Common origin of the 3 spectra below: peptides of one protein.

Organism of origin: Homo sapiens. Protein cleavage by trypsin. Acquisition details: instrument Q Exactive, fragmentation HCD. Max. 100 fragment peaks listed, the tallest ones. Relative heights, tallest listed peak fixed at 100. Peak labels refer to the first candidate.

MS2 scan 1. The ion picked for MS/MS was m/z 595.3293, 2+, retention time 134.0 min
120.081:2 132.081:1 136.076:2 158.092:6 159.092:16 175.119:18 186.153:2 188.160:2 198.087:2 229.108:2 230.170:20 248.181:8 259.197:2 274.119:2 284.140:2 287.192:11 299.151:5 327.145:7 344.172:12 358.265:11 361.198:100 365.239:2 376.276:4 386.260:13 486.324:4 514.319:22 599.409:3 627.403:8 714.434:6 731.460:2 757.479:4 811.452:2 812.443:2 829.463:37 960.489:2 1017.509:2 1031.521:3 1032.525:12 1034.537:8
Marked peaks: {"175.12": "y1", "361.20": "y2", "287.19": "b1", "386.26": "b2", "514.32": "b3", "627.40": "b4", "714.43": "b5", "829.46": "b6", "158.09": "y1-17", "344.17": "y2-17", "811.45": "b6-18", "812.44": "b6-17", "259.20": "a1", "358.27": "a2", "486.32": "a3", "599.41": "a4", "159.09": "W immonium", "230.17": "cleaved tag"}
Candidates, best first:
  (+229.16)-GVQLSDWR | 99%

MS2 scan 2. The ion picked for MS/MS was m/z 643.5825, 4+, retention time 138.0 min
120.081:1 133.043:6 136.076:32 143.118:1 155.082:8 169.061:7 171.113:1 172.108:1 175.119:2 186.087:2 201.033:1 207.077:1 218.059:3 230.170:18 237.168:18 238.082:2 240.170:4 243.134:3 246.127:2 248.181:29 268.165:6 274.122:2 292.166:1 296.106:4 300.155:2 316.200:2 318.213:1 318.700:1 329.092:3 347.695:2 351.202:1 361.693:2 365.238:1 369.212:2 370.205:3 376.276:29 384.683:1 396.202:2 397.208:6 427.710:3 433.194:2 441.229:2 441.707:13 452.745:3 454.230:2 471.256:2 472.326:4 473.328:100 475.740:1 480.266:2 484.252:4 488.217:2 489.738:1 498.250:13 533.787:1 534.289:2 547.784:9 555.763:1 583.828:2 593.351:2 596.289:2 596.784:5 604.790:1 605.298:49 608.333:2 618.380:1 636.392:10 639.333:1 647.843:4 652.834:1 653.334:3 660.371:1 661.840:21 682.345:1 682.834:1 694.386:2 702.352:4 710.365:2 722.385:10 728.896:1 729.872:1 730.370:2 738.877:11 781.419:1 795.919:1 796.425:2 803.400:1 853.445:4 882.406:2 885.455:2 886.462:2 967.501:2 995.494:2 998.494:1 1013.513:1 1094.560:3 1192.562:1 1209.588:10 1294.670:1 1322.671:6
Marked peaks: {"376.28": "y1", "473.33": "y2", "237.17": "y2^2", "636.39": "y3", "318.70": "y3^2", "796.43": "y4", "853.45": "y5", "361.69": "b5^2", "882.41": "b6", "441.71": "b6^2", "995.49": "b7", "498.25": "b7^2", "1094.56": "b8", "547.78": "b8^2", "1209.59": "b9", "605.30": "b9^2", "1322.67": "b10", "661.84": "b10^2", "710.37": "b11^2", "738.88": "b12^2", "618.38": "y3-18", "1013.51": "y16-18^2", "433.19": "b6-17^2", "489.74": "b7-17^2", "1192.56": "b9-17", "596.29": "b9-18^2", "596.78": "b9-17^2", "652.83": "b10-18^2", "729.87": "b12-18^2", "730.37": "b12-17^2", "967.50": "a7", "1294.67": "a10", "143.12": "internal GL-28", "155.08": "internal PG", "171.11": "internal GL", "218.06": "internal GC(+57.02)", "243.13": "internal LE", "246.13": "internal C(+57.02)L-28", "268.17": "internal LPG", "274.12": "internal C(+57.02)L", "300.16": "internal GLE", "397.21": "internal PGLE", "454.23": "internal PGLEG", "488.22": "internal C(+57.02)LVD", "133.04": "C(cam) immonium", "136.08": "Y immonium", "230.17": "cleaved tag"}
Candidates, best first:
  (+229.16)-NPSGHC(+57.02)LVDLPGLEGC(+57.02)YPK(+229.16) | 99%

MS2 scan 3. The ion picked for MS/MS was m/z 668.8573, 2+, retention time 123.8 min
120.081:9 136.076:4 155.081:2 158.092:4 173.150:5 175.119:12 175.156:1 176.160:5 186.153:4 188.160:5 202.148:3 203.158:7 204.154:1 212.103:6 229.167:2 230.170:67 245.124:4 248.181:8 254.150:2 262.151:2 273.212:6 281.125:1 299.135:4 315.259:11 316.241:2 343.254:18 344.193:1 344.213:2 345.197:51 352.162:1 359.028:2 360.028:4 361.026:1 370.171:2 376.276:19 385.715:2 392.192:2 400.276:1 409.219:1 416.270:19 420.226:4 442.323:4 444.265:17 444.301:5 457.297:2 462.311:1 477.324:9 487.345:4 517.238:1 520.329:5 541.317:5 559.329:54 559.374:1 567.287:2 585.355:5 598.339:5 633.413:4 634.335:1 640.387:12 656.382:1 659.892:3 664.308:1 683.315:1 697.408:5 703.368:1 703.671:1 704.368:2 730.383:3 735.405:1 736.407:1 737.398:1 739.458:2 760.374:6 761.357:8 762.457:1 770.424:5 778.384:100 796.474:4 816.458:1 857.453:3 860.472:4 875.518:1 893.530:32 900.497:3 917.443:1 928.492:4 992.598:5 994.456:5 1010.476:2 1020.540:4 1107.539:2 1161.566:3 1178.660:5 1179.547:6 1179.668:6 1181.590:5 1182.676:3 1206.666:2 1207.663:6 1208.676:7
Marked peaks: {"175.12": "y1", "262.15": "y2", "409.22": "y3", "567.29": "y5", "778.38": "y7", "994.46": "y9", "343.25": "b1", "444.30": "b2", "559.33": "b3", "656.38": "b4", "770.42": "b5", "857.45": "b6", "928.49": "b7", "158.09": "y1-17", "245.12": "y2-17", "392.19": "y3-17", "664.31": "y6-17", "760.37": "y7-18", "761.36": "y7-17", "541.32": "b3-18", "315.26": "a1", "900.50": "a7", "281.13": "internal PNS-18", "299.14": "internal PNS", "370.17": "internal PNSA", "517.24": "internal PNSAF", "120.08": "F immonium", "230.17": "cleaved tag"}
Candidates, best first:
  (+229.16)-LTDPNSAFSR | 99%
Further peaks fit a co-eluting peptide: (+229.16)-DVPGVYTK(+229.16) (2+), giving y1 376.28, b2 444.27, y2 477.32, b4 598.34, y3 640.39, b5 697.41, y4 739.46, y5 796.47, b6 860.47, y6 893.53, y7 992.60

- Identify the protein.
  Mucin-5B (MUC5B, Q9HC84).